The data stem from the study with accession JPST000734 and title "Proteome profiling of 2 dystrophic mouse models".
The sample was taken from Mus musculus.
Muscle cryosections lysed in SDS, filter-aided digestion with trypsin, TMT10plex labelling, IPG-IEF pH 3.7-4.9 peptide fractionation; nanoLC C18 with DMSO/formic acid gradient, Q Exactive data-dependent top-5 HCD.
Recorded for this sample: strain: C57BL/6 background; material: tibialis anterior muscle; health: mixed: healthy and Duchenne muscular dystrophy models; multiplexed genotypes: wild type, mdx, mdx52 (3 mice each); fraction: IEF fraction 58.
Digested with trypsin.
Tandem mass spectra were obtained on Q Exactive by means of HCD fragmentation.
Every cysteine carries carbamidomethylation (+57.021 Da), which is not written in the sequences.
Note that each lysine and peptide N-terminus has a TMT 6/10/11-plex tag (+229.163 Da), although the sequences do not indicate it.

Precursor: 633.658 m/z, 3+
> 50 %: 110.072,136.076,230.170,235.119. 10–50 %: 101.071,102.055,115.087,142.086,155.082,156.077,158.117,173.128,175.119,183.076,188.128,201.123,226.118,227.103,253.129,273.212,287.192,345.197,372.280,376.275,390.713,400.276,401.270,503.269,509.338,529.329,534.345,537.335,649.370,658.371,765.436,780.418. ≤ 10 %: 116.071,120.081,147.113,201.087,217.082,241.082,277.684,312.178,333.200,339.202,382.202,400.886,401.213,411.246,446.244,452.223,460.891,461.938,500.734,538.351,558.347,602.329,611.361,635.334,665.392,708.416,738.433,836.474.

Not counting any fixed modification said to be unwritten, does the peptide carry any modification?
None to report.

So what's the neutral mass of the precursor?
Evaluating 3 × (m/z − 1.00728) gives 1897.952 Da.

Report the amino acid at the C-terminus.
Histidine (H).

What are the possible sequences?
  GIHQDPQLEAEAGAPH (high)

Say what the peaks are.
  101.071 immonium Q
  102.055 immonium E
  110.072 immonium H
  156.077 y1
  226.118 internal GAP
  230.170 cleaved tag
  235.119 y2-H2O
  253.129 y2
  287.192 b1
  333.200 b4++
  339.202 internal PQL
  372.280 a2
  382.202 b5-NH3++
  390.713 b5++
  400.276 b2
  452.223 y5
  503.269 b7++
  509.338 a3
  537.335 b3
  665.392 b4
  780.418 b5

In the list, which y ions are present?
y1, y2 and y5.

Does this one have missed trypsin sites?
None present.